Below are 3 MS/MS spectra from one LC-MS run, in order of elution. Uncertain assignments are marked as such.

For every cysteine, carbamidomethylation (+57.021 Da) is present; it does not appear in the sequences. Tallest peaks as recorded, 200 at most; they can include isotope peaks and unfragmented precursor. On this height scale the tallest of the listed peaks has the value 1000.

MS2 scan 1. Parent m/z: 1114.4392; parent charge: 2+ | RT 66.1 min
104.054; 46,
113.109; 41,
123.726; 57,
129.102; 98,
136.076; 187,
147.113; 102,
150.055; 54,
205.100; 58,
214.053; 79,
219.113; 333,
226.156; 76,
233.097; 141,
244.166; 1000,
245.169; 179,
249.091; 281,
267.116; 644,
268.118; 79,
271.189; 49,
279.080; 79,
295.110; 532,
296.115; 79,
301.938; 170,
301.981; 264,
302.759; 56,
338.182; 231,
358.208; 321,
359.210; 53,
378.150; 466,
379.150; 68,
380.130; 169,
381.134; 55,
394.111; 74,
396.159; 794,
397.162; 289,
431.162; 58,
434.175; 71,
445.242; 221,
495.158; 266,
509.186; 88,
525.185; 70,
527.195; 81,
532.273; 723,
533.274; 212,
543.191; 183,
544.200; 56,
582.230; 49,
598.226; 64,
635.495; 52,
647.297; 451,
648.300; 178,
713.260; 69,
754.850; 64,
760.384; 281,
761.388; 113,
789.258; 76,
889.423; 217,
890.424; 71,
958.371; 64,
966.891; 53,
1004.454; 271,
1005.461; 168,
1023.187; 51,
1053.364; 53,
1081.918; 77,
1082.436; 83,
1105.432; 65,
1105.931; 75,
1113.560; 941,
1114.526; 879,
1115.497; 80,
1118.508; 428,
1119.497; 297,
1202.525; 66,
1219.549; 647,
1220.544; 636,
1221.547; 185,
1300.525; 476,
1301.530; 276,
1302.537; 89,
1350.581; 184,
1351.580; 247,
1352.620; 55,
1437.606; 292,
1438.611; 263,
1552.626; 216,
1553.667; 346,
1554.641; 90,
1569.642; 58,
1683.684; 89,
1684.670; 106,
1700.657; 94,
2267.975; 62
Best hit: YMTM[+15.9949]MDSMTNDELDSSNPK at M+2 [strong]; YMTMM[+15.9949]DSMTNDELDSSNPK at M+2 [very weak]
The fragments leave the site open.
Ions assigned, assuming the first: 104.05: immonium M; 129.10: y1-H2O; 136.08: immonium Y; 147.11: y1; 205.10: internal MT-CO; 226.16: y2-H2O; 233.10: internal MT; 244.17: y2; 245.17: y2 isotope; 249.09: internal TM[+15.9949]; 267.12: a2; 268.12: a2 isotope; 295.11: b2; 296.12: b2 isotope; 358.21: y3; 359.21: y3 isotope; 378.15: b3-H2O; 379.15: b3-H2O isotope; 380.13: internal MTM[+15.9949]; 381.13: internal MTM[+15.9949] isotope; 394.11: internal M[+15.9949]MD; 396.16: b3; 397.16: b3 isotope; 445.24: y4; 495.16: internal TM[+15.9949]MD; 525.19: b4-H2O; 532.27: y5; 533.27: y5 isotope; 543.19: b4; 647.30: y6; 648.30: y6 isotope; 760.38: y7; 761.39: y7 isotope; 789.26: b6; 889.42: y8; 890.42: y8 isotope; 1004.45: y9; 1005.46: y9 isotope; 1118.51: y10; 1202.53: y11-NH3; 1219.55: y11; 1220.54: y11 isotope; 1221.55: y11 2nd isotope; 1350.58: y12; 1351.58: y12 isotope; 1437.61: y13; 1438.61: y13 isotope; 1552.63: y14; 1683.68: y15

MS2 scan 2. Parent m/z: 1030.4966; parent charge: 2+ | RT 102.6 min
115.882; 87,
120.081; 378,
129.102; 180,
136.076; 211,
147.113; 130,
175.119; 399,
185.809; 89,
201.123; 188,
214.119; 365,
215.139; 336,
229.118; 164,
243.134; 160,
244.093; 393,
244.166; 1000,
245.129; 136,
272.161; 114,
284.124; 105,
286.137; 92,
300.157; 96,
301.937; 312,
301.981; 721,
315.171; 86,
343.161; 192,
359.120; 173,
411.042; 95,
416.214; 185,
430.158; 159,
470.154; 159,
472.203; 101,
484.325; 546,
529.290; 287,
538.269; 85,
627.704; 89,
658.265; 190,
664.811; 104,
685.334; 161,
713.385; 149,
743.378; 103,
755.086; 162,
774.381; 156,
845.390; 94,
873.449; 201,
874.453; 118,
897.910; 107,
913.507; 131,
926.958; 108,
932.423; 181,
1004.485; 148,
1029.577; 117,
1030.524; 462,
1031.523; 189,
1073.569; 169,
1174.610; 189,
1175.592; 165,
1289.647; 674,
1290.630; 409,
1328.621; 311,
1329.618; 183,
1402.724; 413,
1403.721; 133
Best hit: VENQ[+0.9840]DAIDTSIVNMLGDPK [moderate]; VEN[+0.9840]QDAIDTSIVNMLGDPK [very weak]
Ions assigned, assuming the first: 129.10: y1-H2O; 147.11: y1; 201.12: a2; 229.12: b2; 244.17: y2; 286.14: internal LGD; 300.16: internal DAI; 343.16: b3; 359.12: internal NQ[+0.9840]D; 416.21: y4; 430.16: internal NQ[+0.9840]DA; 472.20: b4; 658.27: b6; 774.38: y7; 873.45: y8; 874.45: y8 isotope; 1073.57: y10; 1174.61: y11; 1289.65: y12; 1402.72: y13; 1403.72: y13 isotope

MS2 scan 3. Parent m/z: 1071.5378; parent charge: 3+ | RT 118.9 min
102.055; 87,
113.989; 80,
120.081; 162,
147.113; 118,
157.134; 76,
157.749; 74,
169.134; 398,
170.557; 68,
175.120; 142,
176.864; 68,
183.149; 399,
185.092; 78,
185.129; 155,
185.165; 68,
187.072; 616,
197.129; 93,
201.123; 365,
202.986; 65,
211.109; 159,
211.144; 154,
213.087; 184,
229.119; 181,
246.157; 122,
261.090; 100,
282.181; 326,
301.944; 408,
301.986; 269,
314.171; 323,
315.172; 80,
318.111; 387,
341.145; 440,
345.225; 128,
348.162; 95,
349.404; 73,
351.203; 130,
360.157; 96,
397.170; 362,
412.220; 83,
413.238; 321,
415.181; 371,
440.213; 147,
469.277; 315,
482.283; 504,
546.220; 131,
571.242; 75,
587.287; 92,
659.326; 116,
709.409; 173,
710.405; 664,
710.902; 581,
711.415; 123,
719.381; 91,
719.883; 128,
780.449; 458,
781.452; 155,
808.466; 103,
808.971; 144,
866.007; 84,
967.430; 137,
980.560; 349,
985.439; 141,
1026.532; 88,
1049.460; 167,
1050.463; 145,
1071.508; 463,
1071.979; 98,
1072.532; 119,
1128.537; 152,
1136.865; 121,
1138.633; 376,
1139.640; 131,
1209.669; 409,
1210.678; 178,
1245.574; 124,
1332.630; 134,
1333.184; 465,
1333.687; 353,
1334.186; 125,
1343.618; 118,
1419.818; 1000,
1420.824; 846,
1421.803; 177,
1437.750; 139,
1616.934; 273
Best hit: EVGEMPDQVFAEFDPVPIASASLAQVHVAR at M+3 [strong]
Ions assigned: 102.06: a1; 120.08: immonium F; 157.13: internal IA-CO; 169.13: internal PV-CO; 175.12: y1; 183.15: internal PI-CO; 185.09: internal PD-CO; 185.13: internal IA; 187.07: internal GE; 197.13: internal PV; 201.12: a2; 211.11: b2-H2O; 211.14: internal PI; 213.09: internal PD; 229.12: b2; 246.16: y2; 261.09: internal EM; 282.18: internal PIA; 318.11: internal GEM; 341.15: internal PDQ; 345.23: y3; 360.16: internal FDP; 397.17: b4-H2O; 415.18: b4; 440.21: internal PDQV; 482.28: y4; 546.22: b5; 709.41: y6; 710.41: y14++; 710.90: y14++ isotope; 780.45: y7; 781.45: y7 isotope; 808.47: y16++; 808.97: y16++ isotope; 967.43: b9-H2O; 980.56: y9; 985.44: b9; 1138.63: y11; 1139.64: y11 isotope; 1209.67: y12; 1210.68: y12 isotope; 1419.82: y14; 1420.82: y14 isotope

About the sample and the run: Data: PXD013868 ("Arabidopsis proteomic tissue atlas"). Sample from Arabidopsis thaliana. Atlas of the proteome and phosphoproteome of 30 tissues of Arabidopsis thaliana Col-0, with protein complex profiling by size-exclusion chromatography in leaf, flower and root, and a seed protein chase experiment with cycloheximide or MG132 over 8 to 24 h. Each sample was deeply fractionated offline, so runs are fractions of samples. Protease: trypsin. MS/MS on Q Exactive HF, fragmentation by HCD.